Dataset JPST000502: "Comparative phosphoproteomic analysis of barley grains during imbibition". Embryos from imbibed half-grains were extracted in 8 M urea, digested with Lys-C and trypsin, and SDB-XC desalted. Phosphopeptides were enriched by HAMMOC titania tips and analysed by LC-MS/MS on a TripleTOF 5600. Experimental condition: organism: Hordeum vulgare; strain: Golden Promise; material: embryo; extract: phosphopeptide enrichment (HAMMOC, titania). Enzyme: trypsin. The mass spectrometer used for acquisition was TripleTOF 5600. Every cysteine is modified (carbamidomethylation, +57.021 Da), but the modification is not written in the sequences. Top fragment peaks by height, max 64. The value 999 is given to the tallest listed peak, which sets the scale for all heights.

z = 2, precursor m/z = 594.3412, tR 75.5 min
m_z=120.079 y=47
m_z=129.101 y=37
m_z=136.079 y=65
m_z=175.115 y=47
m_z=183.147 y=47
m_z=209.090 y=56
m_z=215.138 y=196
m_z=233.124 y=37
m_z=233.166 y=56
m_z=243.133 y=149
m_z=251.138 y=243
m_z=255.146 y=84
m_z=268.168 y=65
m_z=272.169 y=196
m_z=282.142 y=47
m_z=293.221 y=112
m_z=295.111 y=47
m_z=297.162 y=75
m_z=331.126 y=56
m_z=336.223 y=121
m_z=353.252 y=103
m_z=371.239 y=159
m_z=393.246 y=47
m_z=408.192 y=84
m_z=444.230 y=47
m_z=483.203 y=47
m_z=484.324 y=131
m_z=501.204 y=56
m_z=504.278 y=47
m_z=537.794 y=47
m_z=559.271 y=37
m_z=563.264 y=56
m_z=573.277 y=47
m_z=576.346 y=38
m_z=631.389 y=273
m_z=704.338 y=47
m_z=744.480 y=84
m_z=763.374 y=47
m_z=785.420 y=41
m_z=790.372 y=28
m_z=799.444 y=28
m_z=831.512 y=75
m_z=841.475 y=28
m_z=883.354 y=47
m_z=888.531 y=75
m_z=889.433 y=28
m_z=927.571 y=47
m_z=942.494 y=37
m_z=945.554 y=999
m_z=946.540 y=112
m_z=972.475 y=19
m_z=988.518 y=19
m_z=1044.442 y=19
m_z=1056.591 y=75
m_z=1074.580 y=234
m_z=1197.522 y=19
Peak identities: 272.17 (y2 +PR); 371.24 (y3 +V); 484.32 (y4 +I); 631.39 (y5 +F); 744.48 (y6 +L); 831.51 (y7 +S); 888.53 (y8 +G); 945.55 (y9 +G); 1074.58 (y10 +E); 537.79 (y10^2+); 243.13 (b2 +IE); 255.15 (y2-17); 1056.59 (y10-18); 282.14 (b3-18); 799.44 (b8-18); 215.14 (a2); 331.13 (EGGS internal); 120.08 (imm F)
Putative IDs:
1. IEGGSLFIVPR - confident, 99%
Modified residues: none | Formula: C55H90N14O15 | Calculated monoisotopic mass: 1186.6710 Da | Explained intensity: 58% | Neutral mass: 1186.668 Da | Residues the ladder does not order: P10-R11